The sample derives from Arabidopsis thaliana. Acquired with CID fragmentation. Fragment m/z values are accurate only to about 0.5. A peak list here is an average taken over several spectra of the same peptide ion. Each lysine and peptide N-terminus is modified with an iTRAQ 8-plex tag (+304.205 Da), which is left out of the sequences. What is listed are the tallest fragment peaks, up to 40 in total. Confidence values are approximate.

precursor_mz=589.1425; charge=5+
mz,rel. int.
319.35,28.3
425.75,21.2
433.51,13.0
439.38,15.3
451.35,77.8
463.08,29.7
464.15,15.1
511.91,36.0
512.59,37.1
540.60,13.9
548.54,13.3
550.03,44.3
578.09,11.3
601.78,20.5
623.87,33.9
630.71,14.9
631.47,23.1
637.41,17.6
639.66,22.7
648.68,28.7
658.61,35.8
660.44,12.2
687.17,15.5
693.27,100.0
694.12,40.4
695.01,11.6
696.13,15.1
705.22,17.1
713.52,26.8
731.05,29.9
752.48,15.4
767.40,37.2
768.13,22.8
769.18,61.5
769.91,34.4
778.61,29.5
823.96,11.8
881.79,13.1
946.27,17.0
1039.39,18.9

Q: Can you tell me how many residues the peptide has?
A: 18 residues in total.

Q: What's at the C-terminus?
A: Residue: lysine (K).

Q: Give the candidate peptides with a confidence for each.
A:
1. IKPLAALAM[+15.9949]IDEGELDWK | 99%

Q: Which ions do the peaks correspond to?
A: 319.35 -> y(2)(2+), 425.75 -> b(2)(2+), 451.35 -> y(1), 637.41 -> y(2), 658.61 -> b(7)(2+), 705.22 -> y(9)(2+), 752.48 -> y(3), 767.40 -> b(9)(2+), 778.61 -> y(10)(2+), 823.96 -> b(10)(2+), 881.79 -> b(11)(2+), 946.27 -> b(12)(2+), 1039.39 -> b(14)(2+)

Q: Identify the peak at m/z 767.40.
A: It is b(9)(2+) at m/z 767.40: the first 9 residues (IKPLAALAM), charge 2+.